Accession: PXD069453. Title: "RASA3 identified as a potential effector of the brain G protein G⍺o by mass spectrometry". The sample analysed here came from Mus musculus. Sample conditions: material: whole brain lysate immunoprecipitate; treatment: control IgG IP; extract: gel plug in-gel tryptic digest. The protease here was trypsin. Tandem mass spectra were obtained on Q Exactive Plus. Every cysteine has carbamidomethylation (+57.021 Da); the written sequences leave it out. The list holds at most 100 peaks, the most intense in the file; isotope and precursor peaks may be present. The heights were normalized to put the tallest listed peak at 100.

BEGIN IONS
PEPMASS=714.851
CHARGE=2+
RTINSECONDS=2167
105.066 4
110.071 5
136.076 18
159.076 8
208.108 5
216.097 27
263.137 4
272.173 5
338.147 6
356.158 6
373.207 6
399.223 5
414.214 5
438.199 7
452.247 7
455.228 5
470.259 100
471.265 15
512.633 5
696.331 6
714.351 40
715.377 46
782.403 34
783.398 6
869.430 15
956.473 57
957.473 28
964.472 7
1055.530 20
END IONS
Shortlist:
* GTSQVSSPSQPPEK, probability 99%
Mods: none
Formula: C59H97N17O24
Theoretical neutral mass: 1427.6892 Da
Bonds covered: 7 of 13
Source protein: [F-actin]-monooxygenase MICAL3 (Mical3, Q8CJ19)
Residues: 1148-1161
Taxon: Mus musculus
Observed mass: 1427.687 Da
Stretches of unproven order: G1-T2, S3-Q4, P8-Q10, P12-K14
Identified fragments: 373.207 y3; 470.259 y4; 782.403 y7; 869.430 y8; 956.473 y9; 1055.530 y10; 159.076 b2; 452.247 y4-H2O; 356.158 b4-H2O; 455.228 b5-H2O; 216.097 int SQ; 471.265 y4 iso1; 957.473 y9 iso1